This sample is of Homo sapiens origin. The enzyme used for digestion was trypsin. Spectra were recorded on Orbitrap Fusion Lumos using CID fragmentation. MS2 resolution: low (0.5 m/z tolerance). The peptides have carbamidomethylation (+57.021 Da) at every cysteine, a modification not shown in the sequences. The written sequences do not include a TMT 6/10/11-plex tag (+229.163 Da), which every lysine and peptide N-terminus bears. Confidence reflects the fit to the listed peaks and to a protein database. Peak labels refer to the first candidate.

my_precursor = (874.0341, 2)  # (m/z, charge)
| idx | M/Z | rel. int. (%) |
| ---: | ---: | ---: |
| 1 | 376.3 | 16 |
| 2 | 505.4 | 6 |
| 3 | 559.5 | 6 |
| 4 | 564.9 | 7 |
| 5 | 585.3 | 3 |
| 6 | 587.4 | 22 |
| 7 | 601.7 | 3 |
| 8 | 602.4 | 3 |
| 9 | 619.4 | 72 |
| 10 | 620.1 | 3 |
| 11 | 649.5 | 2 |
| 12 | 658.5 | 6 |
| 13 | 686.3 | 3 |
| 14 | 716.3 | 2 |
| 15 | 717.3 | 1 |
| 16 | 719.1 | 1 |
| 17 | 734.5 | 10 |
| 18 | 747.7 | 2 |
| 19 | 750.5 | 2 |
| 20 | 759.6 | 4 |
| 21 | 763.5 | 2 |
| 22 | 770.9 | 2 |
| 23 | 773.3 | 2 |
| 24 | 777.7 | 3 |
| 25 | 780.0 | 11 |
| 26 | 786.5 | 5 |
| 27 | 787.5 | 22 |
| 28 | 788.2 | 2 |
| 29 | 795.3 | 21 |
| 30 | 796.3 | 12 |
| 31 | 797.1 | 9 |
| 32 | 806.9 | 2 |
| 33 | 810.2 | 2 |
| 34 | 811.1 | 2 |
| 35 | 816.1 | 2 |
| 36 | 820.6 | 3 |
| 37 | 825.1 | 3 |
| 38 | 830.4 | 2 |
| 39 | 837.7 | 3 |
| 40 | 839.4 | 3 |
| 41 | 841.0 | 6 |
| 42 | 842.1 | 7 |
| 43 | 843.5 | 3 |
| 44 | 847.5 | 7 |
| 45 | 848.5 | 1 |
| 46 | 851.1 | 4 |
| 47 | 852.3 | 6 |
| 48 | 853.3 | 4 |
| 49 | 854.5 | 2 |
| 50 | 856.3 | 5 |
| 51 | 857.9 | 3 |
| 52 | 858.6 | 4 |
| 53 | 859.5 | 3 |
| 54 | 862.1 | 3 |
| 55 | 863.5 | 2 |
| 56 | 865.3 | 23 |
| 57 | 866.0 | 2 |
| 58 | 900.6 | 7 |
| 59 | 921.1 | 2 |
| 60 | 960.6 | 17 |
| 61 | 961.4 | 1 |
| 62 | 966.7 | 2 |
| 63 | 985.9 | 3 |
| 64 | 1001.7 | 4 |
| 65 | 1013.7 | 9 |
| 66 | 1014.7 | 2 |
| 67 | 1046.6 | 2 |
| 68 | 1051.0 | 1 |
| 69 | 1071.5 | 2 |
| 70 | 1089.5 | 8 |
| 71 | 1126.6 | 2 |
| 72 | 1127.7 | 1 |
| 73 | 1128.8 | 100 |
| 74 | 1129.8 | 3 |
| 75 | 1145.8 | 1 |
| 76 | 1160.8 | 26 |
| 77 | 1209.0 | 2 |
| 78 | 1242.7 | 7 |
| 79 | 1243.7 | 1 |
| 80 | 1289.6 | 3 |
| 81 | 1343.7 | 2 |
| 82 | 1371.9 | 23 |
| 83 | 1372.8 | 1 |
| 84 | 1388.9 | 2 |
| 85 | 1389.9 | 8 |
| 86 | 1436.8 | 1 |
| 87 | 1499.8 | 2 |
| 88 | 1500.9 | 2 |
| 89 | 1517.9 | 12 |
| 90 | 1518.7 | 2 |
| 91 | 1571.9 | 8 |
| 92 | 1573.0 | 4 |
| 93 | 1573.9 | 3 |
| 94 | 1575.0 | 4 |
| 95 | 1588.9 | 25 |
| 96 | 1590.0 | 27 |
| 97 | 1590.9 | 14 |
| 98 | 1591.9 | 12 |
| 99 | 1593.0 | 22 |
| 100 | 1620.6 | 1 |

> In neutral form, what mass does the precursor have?
Evaluating 2 × (m/z − 1.00728) gives 1746.054 Da.

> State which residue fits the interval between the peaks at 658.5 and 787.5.
The spacing of 129.0 matches glutamate (E), whose residue mass is 129.0.

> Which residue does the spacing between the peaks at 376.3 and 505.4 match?
Gap of 129.1 observed, consistent with residue mass 129.0 for glutamate (E).

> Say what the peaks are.
376.3 [y1], 505.4 [y2], 619.4 [y3], 734.5 [y4], 847.5 [y5], 960.6 [y6], 1089.5 [y7], 1160.8 [y8], 587.4 [b1], 658.5 [b2], 787.5 [b3], 900.6 [b4], 1013.7 [b5], 1128.8 [b6], 1242.7 [b7], 1371.9 [b8], 602.4 [y3-NH3], 559.5 [a1], 759.6 [a3], 865.3 [precursor-H2O^2], 848.5 [y5 M+1], 961.4 [y6 M+1], 1014.7 [b5 M+1], 1129.8 [b6 M+1], 1243.7 [b7 M+1], 1372.8 [b8 M+1]

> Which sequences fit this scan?
KAELLDNEK
Posterior probability: 99%